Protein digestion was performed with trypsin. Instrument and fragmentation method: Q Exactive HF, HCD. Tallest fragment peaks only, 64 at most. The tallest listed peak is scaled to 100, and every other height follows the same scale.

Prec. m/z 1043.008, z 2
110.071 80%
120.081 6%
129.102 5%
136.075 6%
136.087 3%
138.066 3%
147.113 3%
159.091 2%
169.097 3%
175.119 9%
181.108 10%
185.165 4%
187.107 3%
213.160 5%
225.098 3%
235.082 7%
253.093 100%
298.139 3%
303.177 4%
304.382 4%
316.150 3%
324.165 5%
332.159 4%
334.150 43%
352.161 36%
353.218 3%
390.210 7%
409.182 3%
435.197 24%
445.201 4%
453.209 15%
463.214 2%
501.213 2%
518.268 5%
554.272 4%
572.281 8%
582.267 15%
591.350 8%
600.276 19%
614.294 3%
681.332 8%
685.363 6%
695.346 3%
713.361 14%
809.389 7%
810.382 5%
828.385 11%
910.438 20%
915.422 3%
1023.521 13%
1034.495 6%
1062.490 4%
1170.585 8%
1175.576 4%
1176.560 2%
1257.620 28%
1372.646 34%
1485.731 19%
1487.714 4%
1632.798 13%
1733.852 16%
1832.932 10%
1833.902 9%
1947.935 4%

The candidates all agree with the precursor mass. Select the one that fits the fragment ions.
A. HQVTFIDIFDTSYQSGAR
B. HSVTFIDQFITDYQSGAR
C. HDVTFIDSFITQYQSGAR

Result: C, HDVTFIDSFITQYQSGAR. A count of matched b and y ions gives 8 for A, 10 for B and 24 for C.

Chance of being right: 99%
Assigned peaks: [(110.071, "immonium H"), (120.081, "immonium F"), (136.075, "immonium Y"), (175.119, "y1"), (225.098, "a2"), (235.082, "b2-H2O"), (253.093, "b2"), (298.139, "internal DVT-H2O"), (303.177, "y3"), (316.150, "internal DVT"), (324.165, "a3"), (334.150, "b3-H2O"), (352.161, "b3"), (390.210, "y4"), (435.197, "b4-H2O"), (453.209, "b4"), (463.214, "internal DVTF"), (518.268, "y5"), (572.281, "a5"), (582.267, "b5-H2O"), (600.276, "b5"), (681.332, "y6"), (685.363, "a6"), (695.346, "b6-H2O"), (713.361, "b6"), (809.389, "y7"), (810.382, "b7-H2O"), (828.385, "b7"), (910.438, "y8"), (915.422, "b8"), (1023.521, "y9"), (1034.495, "parent-NH3(2+)"), (1062.490, "b9"), (1170.585, "y10"), (1175.576, "b10"), (1257.620, "y11"), (1372.646, "y12"), (1485.731, "y13"), (1632.798, "y14"), (1733.852, "y15"), (1947.935, "y17")]